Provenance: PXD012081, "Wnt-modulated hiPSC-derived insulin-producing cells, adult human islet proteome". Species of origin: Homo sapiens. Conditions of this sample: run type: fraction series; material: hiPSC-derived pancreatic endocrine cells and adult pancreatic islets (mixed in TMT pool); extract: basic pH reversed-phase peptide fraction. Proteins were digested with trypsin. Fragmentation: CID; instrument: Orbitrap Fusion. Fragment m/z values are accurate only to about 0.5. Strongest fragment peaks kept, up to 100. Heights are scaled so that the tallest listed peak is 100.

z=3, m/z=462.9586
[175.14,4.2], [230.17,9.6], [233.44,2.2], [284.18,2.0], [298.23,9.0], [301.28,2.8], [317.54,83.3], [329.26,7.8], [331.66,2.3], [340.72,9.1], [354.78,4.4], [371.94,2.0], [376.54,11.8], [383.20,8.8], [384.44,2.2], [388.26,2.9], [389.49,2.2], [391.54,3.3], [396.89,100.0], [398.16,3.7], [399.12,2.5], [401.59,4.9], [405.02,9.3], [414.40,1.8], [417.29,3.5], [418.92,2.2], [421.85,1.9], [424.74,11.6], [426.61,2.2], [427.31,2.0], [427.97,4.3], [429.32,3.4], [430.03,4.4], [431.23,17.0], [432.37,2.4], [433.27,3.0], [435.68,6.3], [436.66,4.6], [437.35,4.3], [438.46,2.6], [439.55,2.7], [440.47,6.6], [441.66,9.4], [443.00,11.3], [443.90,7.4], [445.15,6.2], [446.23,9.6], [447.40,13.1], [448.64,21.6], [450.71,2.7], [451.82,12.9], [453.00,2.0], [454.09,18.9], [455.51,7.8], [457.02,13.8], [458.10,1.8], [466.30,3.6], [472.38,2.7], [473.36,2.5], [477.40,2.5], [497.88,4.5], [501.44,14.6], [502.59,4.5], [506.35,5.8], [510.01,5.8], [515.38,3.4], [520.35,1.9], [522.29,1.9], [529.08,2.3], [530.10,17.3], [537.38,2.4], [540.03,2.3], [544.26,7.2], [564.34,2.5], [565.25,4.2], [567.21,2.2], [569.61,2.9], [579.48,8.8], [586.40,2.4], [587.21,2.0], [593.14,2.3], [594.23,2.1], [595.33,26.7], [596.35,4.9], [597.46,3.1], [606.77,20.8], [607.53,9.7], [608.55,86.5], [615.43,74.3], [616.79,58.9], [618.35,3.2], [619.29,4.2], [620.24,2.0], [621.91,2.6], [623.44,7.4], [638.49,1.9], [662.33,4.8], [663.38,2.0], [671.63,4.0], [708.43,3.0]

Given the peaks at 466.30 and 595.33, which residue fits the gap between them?
The step is 129.03; glutamate (E) has residue mass 129.04 and matches it.

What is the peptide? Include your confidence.
- (+229.16)-VHEIFK(+229.16)R (95%)

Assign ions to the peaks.
y4++ = 396.89, b3 = 595.33, b6++ = 606.77, y6++ = 530.10, precursor-H2O+++ = 457.02, b3++ = 298.23, b1 = 329.26, b3 M+1 = 596.35, y1 = 175.14, b2 = 466.30, b4 = 708.43